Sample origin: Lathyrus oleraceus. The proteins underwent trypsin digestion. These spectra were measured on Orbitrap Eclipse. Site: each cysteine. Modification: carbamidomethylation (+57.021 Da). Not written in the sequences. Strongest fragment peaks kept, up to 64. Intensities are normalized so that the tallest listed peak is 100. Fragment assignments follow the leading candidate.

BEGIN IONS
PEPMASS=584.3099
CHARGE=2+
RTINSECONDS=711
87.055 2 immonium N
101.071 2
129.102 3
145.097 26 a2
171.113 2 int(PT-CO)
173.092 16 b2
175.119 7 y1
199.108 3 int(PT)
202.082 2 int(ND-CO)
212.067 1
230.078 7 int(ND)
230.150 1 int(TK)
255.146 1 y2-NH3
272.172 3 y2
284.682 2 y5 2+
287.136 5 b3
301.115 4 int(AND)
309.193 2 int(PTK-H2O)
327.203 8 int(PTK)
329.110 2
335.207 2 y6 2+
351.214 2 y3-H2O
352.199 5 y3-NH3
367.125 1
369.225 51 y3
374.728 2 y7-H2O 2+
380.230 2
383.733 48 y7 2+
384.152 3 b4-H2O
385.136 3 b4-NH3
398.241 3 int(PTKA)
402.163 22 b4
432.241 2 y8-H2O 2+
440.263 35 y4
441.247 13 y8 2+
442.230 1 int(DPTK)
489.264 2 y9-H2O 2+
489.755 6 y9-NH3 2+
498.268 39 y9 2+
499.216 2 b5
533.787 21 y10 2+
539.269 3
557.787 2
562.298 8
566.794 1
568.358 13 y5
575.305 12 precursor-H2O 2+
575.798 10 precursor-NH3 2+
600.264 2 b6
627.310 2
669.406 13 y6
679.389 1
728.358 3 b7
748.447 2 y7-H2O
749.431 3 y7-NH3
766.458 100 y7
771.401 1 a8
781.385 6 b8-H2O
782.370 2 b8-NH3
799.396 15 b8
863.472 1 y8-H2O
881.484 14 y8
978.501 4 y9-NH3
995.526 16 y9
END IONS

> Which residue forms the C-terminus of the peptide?
That is arginine (R).

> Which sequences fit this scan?
1. TANDPTKAPPR, near certain

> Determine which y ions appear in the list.
y1, y2, y3, y4, y5, y6, y7, y8, y9 and y10.

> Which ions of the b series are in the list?
b2, b3, b4, b5, b6, b7 and b8.